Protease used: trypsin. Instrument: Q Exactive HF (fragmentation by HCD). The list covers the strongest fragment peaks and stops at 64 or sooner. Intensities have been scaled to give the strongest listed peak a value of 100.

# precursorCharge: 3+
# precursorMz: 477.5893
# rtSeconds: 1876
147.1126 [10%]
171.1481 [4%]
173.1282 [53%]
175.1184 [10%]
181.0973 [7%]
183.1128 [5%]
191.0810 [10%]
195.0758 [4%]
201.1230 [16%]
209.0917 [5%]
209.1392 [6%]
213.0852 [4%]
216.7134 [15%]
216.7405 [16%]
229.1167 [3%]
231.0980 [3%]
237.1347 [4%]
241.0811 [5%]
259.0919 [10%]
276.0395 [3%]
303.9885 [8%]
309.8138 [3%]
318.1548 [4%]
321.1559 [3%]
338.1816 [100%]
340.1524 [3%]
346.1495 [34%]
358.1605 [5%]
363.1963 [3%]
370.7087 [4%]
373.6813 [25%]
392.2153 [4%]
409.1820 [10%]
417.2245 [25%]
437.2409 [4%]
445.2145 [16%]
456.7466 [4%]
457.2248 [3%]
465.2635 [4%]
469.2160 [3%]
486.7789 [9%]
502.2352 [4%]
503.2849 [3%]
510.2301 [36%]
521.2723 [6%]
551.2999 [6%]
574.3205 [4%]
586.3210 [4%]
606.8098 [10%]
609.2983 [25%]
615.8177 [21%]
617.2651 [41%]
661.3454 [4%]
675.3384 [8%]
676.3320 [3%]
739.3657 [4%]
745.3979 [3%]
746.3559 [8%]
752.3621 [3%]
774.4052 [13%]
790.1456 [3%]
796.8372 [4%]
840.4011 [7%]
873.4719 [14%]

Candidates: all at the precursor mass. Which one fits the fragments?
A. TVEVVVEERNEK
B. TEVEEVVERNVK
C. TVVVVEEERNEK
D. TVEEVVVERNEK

Pick D, TVEEVVVERNEK.

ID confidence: 99%
Explained peaks:
147.1126	y1
173.1282	a2
183.1128	b2-H2O
201.1230	b2
358.1605	int. VEE
437.2409	y7++
457.2248	int. VEEV
486.7789	y8++
521.2723	b9++
551.2999	y9++
606.8098	y10-H2O++
615.8177	y10++
675.3384	y5
774.4052	y6
873.4719	y7